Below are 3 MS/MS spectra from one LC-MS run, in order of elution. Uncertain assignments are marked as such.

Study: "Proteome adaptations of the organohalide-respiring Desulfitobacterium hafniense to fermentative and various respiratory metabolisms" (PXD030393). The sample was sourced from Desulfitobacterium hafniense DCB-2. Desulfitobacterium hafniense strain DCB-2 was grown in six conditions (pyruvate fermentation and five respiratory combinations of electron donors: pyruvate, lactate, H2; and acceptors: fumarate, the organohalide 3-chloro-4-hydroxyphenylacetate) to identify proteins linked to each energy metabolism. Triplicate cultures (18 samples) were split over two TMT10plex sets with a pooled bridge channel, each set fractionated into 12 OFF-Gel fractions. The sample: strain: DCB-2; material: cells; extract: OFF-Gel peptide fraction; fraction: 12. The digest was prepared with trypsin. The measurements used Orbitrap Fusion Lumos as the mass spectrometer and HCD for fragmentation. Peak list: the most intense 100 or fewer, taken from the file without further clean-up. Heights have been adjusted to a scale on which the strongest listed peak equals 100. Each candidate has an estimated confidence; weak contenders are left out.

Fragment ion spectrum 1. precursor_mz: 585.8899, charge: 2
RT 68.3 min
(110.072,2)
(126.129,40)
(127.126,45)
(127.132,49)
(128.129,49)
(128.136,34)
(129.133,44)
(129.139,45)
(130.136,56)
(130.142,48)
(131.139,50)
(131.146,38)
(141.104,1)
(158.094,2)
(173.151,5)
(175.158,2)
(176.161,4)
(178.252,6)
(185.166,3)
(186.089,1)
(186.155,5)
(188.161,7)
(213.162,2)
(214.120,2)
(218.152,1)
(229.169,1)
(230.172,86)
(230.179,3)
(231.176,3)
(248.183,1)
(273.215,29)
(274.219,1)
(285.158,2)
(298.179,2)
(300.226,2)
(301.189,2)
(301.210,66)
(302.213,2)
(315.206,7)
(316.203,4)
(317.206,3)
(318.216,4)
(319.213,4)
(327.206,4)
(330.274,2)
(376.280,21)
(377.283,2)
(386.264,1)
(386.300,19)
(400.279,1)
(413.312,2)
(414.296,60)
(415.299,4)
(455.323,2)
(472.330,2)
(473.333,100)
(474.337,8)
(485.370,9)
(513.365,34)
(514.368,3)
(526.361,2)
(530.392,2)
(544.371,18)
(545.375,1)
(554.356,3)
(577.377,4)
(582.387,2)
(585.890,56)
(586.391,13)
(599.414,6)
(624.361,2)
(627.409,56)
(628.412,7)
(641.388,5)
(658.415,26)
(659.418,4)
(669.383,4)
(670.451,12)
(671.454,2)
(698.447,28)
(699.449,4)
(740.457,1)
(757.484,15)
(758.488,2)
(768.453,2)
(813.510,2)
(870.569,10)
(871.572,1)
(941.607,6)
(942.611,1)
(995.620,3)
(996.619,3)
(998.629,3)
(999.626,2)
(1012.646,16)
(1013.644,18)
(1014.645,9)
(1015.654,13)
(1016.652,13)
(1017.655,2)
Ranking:
1. [TMT6plex]-ALVNAPK[TMT6plex] (probable)
Monoisotopic mass: 1169.7538 Da
Annotated peaks: 126.129 (tag reporter), 127.126 (tag reporter), 127.132 (tag reporter), 128.129 (tag reporter), 128.136 (tag reporter), 129.133 (tag reporter), 129.139 (tag reporter), 130.136 (tag reporter), 130.142 (tag reporter), 131.139 (tag reporter), 131.146 (tag reporter), 158.094 (internal NA-CO), 185.166 (internal LV-CO), 186.089 (internal NA), 213.162 (internal LV), 214.120 (internal VN), 230.172 (tag ion), 231.176 (tag ion isotope), 273.215 (a1), 274.219 (a1 isotope), 285.158 (internal VNA), 301.210 (b1), 302.213 (b1 isotope), 327.206 (internal LVN), 376.280 (y1), 377.283 (y1 isotope), 386.300 (a2), 414.296 (b2), 415.299 (b2 isotope), 455.323 (y2-H2O), 473.333 (y2), 474.337 (y2 isotope), 485.370 (a3), 513.365 (b3), 514.368 (b3 isotope), 526.361 (y3-H2O), 544.371 (y3), 545.375 (y3 isotope), 577.377 (parent-NH3++), 585.890 (parent++), 586.391 (parent++ isotope), 599.414 (a4), 627.409 (b4), 628.412 (b4 isotope), 641.388 (y4-NH3), 658.415 (y4), 659.418 (y4 isotope), 670.451 (a5), 671.454 (a5 isotope), 698.447 (b5), 699.449 (b5 isotope), 740.457 (y5-NH3), 757.484 (y5), 758.488 (y5 isotope), 870.569 (y6), 871.572 (y6 isotope)

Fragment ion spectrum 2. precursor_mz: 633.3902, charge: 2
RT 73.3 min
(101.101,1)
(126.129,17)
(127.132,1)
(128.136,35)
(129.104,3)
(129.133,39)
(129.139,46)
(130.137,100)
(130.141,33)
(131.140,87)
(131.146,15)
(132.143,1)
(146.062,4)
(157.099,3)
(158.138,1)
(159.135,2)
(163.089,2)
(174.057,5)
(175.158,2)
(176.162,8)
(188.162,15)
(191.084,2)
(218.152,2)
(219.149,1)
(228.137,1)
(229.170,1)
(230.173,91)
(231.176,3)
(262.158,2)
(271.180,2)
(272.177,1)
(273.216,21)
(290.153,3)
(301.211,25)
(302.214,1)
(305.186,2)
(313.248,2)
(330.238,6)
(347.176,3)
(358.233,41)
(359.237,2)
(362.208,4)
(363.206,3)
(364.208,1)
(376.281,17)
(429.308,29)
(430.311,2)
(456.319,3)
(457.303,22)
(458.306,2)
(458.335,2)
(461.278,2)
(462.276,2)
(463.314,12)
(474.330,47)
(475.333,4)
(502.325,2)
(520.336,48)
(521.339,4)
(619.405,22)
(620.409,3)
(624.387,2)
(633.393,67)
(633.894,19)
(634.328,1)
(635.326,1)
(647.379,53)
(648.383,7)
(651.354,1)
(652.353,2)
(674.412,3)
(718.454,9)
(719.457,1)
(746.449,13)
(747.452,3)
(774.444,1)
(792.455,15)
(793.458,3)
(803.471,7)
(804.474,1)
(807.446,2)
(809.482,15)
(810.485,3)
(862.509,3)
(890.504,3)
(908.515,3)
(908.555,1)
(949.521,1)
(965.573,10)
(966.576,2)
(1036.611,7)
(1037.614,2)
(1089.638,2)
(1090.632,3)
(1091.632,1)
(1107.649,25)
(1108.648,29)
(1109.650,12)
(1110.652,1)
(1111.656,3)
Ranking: not identified

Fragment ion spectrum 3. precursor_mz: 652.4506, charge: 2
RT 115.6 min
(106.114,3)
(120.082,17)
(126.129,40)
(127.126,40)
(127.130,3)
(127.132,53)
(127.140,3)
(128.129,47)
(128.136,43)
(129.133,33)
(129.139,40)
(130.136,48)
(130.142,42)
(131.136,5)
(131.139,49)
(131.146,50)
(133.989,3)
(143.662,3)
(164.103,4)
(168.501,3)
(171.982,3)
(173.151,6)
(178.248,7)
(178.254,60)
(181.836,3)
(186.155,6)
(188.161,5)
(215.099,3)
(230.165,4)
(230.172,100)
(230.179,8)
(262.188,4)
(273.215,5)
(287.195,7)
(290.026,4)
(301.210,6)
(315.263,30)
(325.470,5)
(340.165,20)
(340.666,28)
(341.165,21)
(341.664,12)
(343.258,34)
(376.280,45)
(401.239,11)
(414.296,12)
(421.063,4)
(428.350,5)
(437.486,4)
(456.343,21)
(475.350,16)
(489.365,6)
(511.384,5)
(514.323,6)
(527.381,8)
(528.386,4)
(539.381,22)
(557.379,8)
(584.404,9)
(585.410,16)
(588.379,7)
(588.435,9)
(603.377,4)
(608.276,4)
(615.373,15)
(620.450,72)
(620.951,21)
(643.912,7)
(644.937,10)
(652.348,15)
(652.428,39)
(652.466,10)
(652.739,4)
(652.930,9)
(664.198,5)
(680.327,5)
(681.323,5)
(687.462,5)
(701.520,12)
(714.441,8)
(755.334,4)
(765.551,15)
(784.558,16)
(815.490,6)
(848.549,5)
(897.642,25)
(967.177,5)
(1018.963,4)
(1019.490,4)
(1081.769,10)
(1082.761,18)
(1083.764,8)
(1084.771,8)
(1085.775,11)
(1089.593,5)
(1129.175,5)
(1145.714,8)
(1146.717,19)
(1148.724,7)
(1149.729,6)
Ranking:
1. [TMT6plex]-ILM[Oxidation]LLVK[TMT6plex] (probable)
Monoisotopic mass: 1302.8715 Da
Annotated peaks: 126.129 (tag reporter), 127.126 (tag reporter), 127.130 (tag reporter), 127.132 (tag reporter), 128.129 (tag reporter), 128.136 (tag reporter), 129.133 (tag reporter), 129.139 (tag reporter), 130.136 (tag reporter), 130.142 (tag reporter), 131.136 (tag reporter), 131.139 (tag reporter), 131.146 (tag reporter), 230.172 (tag ion), 315.263 (a1), 343.258 (b1), 376.280 (y1), 428.350 (a2), 456.343 (b2), 475.350 (y2), 539.381 (b3-CH4SO), 588.435 (y3), 603.377 (b3), 620.450 (parent-CH4SO++), 620.951 (parent-CH4SO++ isotope), 652.466 (b4-CH4SO), 701.520 (y4), 765.551 (b5-CH4SO), 784.558 (y5-CH4SO), 848.549 (y5), 897.642 (y6-CH4SO)
Likely also present: [TMT6plex]-GNLTVTIK[TMT6plex] (2+), giving 401.239 (b2), 489.365 (y2), 514.323 (b3), 615.373 (b4), 714.441 (b5), 815.490 (b6)